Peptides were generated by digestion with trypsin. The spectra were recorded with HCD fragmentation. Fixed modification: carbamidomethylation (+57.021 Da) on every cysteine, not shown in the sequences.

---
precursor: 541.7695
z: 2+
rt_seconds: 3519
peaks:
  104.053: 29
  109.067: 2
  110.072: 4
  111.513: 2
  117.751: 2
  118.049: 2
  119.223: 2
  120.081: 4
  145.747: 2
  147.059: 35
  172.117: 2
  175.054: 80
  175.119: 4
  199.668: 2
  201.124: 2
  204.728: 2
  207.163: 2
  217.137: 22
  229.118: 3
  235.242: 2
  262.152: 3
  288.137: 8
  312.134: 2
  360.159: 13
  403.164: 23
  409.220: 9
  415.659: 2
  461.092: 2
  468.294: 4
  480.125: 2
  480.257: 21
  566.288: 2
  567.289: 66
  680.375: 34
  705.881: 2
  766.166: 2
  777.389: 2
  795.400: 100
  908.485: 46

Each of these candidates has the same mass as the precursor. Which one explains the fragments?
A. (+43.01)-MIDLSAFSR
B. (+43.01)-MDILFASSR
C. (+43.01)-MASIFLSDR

Candidate A. A count of matched b and y ions gives 11 for A, 7 for B and 3 for C.

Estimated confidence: very high
Explained peaks:
- M immonium, 104.053
- F immonium, 120.081
- a1, 147.059
- b1, 175.054
- y1, 175.119
- internal LS, 201.124
- internal ID, 229.118
- y2, 262.152
- b2, 288.137
- b3, 403.164
- y3, 409.220
- y4, 480.257
- y5, 567.289
- y6, 680.375
- y7-H2O, 777.389
- y7, 795.400
- y8, 908.485